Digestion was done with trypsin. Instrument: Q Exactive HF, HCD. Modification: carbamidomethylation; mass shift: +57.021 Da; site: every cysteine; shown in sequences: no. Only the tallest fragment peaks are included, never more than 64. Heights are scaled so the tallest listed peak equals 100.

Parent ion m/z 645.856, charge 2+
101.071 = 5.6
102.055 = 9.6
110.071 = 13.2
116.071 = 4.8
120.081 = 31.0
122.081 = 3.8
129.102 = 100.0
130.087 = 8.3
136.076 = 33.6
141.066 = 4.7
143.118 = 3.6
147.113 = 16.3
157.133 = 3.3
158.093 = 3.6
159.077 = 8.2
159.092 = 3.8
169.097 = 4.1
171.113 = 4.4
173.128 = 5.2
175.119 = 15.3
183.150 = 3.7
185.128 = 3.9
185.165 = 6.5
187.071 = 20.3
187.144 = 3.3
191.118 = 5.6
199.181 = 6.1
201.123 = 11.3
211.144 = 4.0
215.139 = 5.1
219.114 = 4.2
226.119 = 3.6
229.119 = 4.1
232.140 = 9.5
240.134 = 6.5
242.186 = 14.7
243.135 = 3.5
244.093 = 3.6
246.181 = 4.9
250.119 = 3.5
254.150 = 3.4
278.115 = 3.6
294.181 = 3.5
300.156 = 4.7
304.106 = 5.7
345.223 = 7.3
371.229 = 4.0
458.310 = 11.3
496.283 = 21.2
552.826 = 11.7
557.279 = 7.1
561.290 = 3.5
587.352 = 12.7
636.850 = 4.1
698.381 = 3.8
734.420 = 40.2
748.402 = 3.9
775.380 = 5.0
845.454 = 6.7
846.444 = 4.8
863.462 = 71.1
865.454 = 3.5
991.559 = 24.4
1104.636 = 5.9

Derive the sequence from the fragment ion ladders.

With m/z 645.856 and charge 2+, the precursor has a neutral mass of 1289.697 Da.

y ions, from the C-terminus, starting at water plus a proton (19.018):
y1 175.119: +156.101 = R
y2 232.140: +57.021 = G
y3 345.223: +113.083 = L/I
y4 458.310: +113.087 = L/I
y5 587.352: +129.042 = E
y6 734.420: +147.068 = F
y7 863.462: +129.042 = E
y8 991.559: +128.097 = K
y9 1104.636: +113.077 = L/I
MH+ minus the last y ion: 186.07 = possibly W, or A + D, or E + G (order not shown)

We read the b series from the N-terminus, starting from a proton (1.007):
b(n) 187.071: +186.064 = possibly W, or A + D, or E + G (order not shown)
b(n) 300.156: +113.085 = L/I

These steps get as far as <gap 186.064>LKEFELLGR, leaving the gaps open. Read L as L or I.

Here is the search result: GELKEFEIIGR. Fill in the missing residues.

186.064: GE, 186.064 by calculation
Whole peptide: calculated 1289.698 Da, measured 1289.697.

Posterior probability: 99%
Identified fragments:
- 175.119: y1
- 232.140: y2
- 345.223: y3
- 458.310: y4
- 587.352: y5
- 294.181: y5(2+)
- 734.420: y6
- 863.462: y7
- 991.559: y8
- 496.283: y8(2+)
- 1104.636: y9
- 552.826: y9(2+)
- 187.071: b2
- 300.156: b3
- 158.093: y1-NH3
- 845.454: y7-H2O
- 846.444: y7-NH3
- 159.077: a2
- 636.850: parent-H2O(2+)
- 143.118: IG-CO internal
- 171.113: IG internal
- 215.139: EL-CO internal
- 242.186: LK internal
- 243.135: EL internal
- 371.229: ELK internal
- 102.055: imm E
- 120.081: imm F